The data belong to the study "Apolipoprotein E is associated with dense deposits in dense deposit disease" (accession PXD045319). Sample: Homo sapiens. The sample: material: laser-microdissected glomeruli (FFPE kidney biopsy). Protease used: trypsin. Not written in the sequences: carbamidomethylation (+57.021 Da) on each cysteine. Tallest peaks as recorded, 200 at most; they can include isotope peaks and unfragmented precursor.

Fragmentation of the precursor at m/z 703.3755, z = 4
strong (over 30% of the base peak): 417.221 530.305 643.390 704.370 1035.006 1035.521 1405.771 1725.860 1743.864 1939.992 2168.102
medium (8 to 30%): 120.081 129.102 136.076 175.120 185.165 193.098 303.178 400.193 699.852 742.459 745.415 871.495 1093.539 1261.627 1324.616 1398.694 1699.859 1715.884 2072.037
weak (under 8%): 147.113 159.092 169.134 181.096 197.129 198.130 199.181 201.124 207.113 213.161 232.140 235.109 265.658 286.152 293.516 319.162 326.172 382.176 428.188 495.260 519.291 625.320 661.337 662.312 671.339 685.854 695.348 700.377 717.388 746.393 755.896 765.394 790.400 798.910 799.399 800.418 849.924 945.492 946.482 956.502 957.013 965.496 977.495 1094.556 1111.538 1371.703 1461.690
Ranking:
  YAFLLHGYQPAHPTFPVEVLINAGR | very strong
PTMs: none
Mass error: +0.9 ppm
Share of listed intensity explained: 68%
Backbone bonds with an ion: 18 of 24
Observed mass: 2809.473 Da
Interpreted peaks:
120.08 immonium F
136.08 immonium Y
169.13 internal PV-CO
175.12 y1+
185.17 internal VL-CO
197.13 internal PV
207.11 a2+
213.16 internal VL
232.14 y2+
235.11 b2+
265.66 y5++
286.15 y3-NH3+
303.18 y3+
326.17 internal PVE
382.18 b3+
400.19 y4-NH3+
417.22 y4+
495.26 b4+
530.31 y5+
643.39 y6+
671.34 internal PTFPVE
699.85 b12++
742.46 y7+
745.42 b6+
790.40 b14-NH3++
798.91 b14++
871.50 y8+
965.50 b8+
1035.01 b18++
1093.54 b9+
1261.63 b11+
1398.69 b12+
1725.86 b15-H2O+
1743.86 b15+
1939.99 b17+
2168.10 b19+